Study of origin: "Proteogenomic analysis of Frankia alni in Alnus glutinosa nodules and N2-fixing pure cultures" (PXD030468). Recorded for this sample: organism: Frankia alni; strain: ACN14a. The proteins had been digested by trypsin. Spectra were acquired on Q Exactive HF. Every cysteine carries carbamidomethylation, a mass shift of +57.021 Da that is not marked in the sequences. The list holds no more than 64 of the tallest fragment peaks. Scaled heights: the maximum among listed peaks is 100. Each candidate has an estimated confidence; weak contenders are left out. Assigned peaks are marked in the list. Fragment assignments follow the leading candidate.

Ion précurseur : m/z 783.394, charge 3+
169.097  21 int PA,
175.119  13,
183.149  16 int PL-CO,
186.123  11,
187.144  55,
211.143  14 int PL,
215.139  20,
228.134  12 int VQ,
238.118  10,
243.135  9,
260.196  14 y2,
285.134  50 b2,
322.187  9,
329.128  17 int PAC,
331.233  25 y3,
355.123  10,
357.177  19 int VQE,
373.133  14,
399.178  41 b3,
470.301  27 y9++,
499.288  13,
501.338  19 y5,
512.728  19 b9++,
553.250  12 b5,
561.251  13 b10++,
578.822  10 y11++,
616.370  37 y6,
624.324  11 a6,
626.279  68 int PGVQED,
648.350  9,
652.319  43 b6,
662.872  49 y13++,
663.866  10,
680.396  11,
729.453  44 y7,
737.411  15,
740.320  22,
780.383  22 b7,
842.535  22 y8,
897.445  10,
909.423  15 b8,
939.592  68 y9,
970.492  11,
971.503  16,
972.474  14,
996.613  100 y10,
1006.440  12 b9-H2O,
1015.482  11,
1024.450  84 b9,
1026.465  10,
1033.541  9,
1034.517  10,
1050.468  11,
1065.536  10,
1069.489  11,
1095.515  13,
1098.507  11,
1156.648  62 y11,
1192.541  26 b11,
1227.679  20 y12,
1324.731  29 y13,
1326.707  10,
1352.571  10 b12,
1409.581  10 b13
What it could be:
1. FHNPGVQEDPACGPLLDAVAIK - 99%
Calculated monoisotopic mass: 2347.1631 Da
Explained intensity: 73%
Bonds covered: 17 of 21
Specificity: one end was not made by the enzyme